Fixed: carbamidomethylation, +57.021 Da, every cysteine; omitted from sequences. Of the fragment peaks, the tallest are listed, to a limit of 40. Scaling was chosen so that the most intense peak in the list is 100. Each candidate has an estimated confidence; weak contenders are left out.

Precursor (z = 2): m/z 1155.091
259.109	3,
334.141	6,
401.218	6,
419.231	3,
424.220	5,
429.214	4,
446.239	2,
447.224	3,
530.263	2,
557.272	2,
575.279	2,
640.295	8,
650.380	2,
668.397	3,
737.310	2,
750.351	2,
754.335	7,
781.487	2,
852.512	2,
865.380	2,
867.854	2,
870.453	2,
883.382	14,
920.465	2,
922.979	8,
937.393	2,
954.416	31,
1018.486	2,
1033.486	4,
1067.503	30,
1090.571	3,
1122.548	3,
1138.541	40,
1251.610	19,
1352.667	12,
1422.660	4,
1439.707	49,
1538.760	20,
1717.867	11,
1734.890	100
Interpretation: EFGLQPVVSTLALAENSEYGGK (prob. 99%)
Mods: none | Theoretical neutral mass: 2308.1587 Da | Intensity explained: 91% | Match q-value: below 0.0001 | Protein match: phenylalanine--tRNA ligase (BN1205_062610, B9PWD9) | Position in protein: 20-41 | Protein's organism: Toxoplasma gondii | Measured neutral mass: 2308.167 Da | Stretches of unproven order: F2-G3, P6-V7, S17-E18, Y19-K22
Interpreted peaks: y4 at 424.220, y6 at 640.295, y7 at 754.335, y8 at 883.382, y9 at 954.416, y10 at 1067.503, y11 at 1138.541, y12 at 1251.610, y13 at 1352.667, y14 at 1439.707, y15 at 1538.760, y17 at 1734.890, y21++ at 1090.571, b3 at 334.141, b4 at 447.224, b5 at 575.279, y7-NH3 at 737.310, y8-H2O at 865.380, y9-NH3 at 937.393, y17-NH3 at 1717.867, y18-H2O++ at 922.979, b2-H2O at 259.109, b4-H2O at 429.214, b5-H2O at 557.272, a4 at 419.231, int. FGLQ at 446.239

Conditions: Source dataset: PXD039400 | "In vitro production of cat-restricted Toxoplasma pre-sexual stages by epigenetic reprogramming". The study's record names Homo sapiens and Toxoplasma gondii RH. Sample conditions: strain: RH AP2XII-1 mAID / AP2XI-2 mAID; material: infected human foreskin fibroblast cells; genotype: AP2XII-1 and AP2XI-2 conditional double knockdown (auxin-inducible degron); treatment: indole-3-acetic acid (AP2 depletion); time: 48 h; medium: DMEM with 10% fetal bovine serum. Protease used: trypsin. Data acquired on Q Exactive HF.